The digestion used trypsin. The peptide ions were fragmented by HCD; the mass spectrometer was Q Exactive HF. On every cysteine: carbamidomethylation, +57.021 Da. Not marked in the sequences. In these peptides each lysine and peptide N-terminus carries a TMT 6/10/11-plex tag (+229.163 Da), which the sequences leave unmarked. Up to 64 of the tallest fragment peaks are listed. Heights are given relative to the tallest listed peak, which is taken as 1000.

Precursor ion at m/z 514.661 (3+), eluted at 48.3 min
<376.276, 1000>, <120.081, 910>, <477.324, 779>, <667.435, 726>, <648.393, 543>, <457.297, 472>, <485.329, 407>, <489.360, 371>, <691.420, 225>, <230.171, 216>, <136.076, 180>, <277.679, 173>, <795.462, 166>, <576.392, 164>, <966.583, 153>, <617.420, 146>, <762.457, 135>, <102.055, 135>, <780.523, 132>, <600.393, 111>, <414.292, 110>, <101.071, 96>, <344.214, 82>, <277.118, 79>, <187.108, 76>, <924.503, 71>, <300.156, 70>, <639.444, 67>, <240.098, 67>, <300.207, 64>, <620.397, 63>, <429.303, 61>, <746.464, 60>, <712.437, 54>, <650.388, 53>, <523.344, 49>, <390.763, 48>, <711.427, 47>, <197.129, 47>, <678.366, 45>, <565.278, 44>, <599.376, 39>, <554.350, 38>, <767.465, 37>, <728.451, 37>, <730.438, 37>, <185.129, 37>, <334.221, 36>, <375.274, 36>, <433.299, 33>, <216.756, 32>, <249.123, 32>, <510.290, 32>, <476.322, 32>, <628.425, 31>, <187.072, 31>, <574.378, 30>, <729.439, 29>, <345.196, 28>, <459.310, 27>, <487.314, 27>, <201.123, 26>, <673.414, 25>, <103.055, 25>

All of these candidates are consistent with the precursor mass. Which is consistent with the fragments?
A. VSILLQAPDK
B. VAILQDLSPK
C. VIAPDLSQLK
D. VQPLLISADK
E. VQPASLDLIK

Answer: D

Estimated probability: 0.95
Ions assigned: 376.276 (y1+ +K), 762.457 (y5+), 457.297 (b2+ +VQ), 554.350 (b3+ +P), 667.435 (b4+ +L), 780.523 (b5+ +L), 429.303 (a2+), 639.444 (a4+), 101.071 (immonium Q), 230.171 (cleaved tag)
Probable co-eluting peptide: ALAYFEQLK, 3+, precursor 514.31. Ions: 414.292 (b2+), 485.329 (b3+), 489.360 (y2+), 617.420 (y3+), 648.393 (b4+), 746.464 (y4+), 795.462 (b5+), 924.503 (b6+)